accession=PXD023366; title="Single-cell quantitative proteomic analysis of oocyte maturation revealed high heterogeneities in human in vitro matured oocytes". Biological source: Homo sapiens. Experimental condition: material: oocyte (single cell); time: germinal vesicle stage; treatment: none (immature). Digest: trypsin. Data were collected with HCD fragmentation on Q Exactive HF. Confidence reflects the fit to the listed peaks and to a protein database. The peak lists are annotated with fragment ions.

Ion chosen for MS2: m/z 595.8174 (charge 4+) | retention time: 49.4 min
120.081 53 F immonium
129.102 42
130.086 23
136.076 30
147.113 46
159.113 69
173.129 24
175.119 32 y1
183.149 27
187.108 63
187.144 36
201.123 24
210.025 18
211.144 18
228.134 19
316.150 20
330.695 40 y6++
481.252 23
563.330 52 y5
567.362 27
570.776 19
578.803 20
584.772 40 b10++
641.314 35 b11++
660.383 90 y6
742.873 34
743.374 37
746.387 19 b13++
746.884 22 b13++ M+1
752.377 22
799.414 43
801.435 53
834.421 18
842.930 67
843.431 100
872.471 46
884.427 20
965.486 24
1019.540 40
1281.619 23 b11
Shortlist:
  VAEDRFPESHLPIQTPGAFLR - fairly high
Molecular formula: C108H166N30O31 | Monoisotopic mass: 2379.2335 Da | Mass error: +2.9 ppm | Intensity explained: 28% | Bonds covered: 6 of 20 | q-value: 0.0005 | Protein: Transducin-like enhancer protein 6 (TLE6, Q9H808) | Taxon: Homo sapiens | Neutral mass: 2379.240 Da | Residues the ladder does not order: V1-H10, P12-I13, Q14-T15, G17-L20